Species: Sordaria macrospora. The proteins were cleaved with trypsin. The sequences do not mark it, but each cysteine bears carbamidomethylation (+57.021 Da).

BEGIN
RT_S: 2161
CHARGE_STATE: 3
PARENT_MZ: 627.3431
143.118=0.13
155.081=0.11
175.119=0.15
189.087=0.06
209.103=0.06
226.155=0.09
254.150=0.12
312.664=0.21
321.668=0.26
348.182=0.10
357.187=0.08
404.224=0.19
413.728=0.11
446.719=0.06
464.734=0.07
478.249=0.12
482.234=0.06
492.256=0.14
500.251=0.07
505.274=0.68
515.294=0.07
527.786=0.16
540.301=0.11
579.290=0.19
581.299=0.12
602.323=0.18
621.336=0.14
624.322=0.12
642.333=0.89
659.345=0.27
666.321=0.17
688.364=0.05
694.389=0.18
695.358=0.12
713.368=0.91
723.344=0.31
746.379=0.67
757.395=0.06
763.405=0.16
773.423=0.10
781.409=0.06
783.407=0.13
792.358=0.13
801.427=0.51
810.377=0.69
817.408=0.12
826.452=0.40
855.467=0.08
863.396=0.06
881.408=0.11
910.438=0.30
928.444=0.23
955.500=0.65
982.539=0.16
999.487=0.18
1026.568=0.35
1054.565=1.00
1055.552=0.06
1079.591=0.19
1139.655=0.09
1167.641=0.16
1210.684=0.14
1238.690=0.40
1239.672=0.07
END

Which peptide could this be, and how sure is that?
GIFREPTPGVIAHTAASR (confidence 99%)

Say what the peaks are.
[(143.118, "a2"), (155.081, "internal-PG"), (175.119, "y1"), (209.103, "internal-AH"), (254.150, "internal-PGV"), (312.664, "y6-H2O²⁺"), (321.668, "y6²⁺"), (348.182, "y7-H2O²⁺"), (357.187, "y7²⁺"), (404.224, "y4"), (413.728, "y8²⁺"), (478.249, "b9²⁺"), (505.274, "y5"), (527.786, "b10²⁺"), (540.301, "y11²⁺"), (621.336, "parent-H2O³⁺"), (624.322, "y6-H2O"), (642.333, "y6"), (695.358, "y7-H2O"), (713.368, "y7"), (773.423, "a7"), (783.407, "b7-H2O"), (801.427, "b7"), (826.452, "y8"), (855.467, "y16²⁺"), (955.500, "b9"), (982.539, "y10"), (1026.568, "a10"), (1054.565, "b10"), (1079.591, "y11"), (1139.655, "a11"), (1167.641, "b11"), (1210.684, "a12"), (1238.690, "b12")]
Probably co-isolated: STGVHVLSM(ox)AASGSSGM(ox)LR (3+, m/z 627.30): b2 189.087, b5 482.234, y4 492.256, y5 579.290, b6 581.299, y6 666.321, b7 694.389, y7 723.344, y8 810.377, y9 881.408, b10 999.487